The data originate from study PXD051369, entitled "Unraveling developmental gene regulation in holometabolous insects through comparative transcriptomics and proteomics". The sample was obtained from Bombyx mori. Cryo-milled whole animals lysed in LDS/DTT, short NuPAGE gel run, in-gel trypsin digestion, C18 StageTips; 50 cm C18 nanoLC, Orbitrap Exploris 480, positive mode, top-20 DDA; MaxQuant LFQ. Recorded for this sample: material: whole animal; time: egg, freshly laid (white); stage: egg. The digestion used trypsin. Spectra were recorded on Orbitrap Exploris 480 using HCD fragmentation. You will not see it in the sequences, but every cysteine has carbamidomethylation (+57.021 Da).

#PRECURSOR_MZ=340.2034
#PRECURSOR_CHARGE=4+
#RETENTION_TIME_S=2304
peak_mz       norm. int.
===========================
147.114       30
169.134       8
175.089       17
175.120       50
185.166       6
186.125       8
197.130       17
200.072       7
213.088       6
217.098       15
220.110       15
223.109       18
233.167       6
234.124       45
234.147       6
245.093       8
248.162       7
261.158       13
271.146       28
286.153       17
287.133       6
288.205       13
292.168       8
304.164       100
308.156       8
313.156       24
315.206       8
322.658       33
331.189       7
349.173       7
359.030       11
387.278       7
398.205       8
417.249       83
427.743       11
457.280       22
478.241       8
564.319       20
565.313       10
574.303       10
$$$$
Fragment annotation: 147.114: y1 +K; 261.158: y2 +N; 457.280: y4 +PV; 427.743: y8^2+
Best match: LYKVPDGKPVNK
Estimated confidence: 0.90
Modifications: none | Formula: C63H104N16O17 | Matched intensity: 10% | Bonds covered: 4 of 11 | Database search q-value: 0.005